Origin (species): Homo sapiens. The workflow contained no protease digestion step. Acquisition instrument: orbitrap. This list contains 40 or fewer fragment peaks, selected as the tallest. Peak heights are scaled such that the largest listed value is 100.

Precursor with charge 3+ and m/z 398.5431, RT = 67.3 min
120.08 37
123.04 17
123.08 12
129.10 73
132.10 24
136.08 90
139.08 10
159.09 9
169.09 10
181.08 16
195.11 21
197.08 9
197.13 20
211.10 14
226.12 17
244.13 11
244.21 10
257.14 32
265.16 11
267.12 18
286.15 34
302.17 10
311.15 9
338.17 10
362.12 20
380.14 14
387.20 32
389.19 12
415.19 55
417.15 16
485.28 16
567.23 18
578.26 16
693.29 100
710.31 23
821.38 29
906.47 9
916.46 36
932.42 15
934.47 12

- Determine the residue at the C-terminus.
  Leucine or isoleucine (L/I).

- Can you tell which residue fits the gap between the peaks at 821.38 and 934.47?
  A difference of 113.09 is observed; it matches leucine or isoleucine (L/I), residue mass 113.08.

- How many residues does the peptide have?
  It contains 9 residues.

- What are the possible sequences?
  REEYDKIQI, 0.99

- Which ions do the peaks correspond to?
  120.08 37 ?
123.04 17 ?
123.08 12 ?
129.10 73 ?
132.10 24 y1
136.08 90 immonium Y
139.08 10 ?
159.09 9 ?
169.09 10 ?
181.08 16 ?
195.11 21 ?
197.08 9 ?
197.13 20 ?
211.10 14 ?
226.12 17 ?
244.13 11 DK internal
244.21 10 ?
257.14 32 ?
265.16 11 ?
267.12 18 ?
286.15 34 b2
302.17 10 ?
311.15 9 ?
338.17 10 ?
362.12 20 ?
380.14 14 ?
387.20 32 a3
389.19 12 ?
415.19 55 b3
417.15 16 ?
485.28 16 DKIQ internal
567.23 18 ?
578.26 16 b4
693.29 100 b5
710.31 23 ?
821.38 29 b6
906.47 9 a7
916.46 36 b7-H2O
932.42 15 ?
934.47 12 b7

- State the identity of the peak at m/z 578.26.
  Peak m/z 578.26 -> b4: the first 4 residues (REEY), charge 1+.

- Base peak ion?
  It is b5 at m/z 693.29: the first 5 residues (REEYD), charge 1+.

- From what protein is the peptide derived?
  Gamma-interferon-inducible protein 16 (IFI16, Q16666), residues 40 to 48.

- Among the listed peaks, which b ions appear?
  b2, b3, b4, b5, b6 and b7.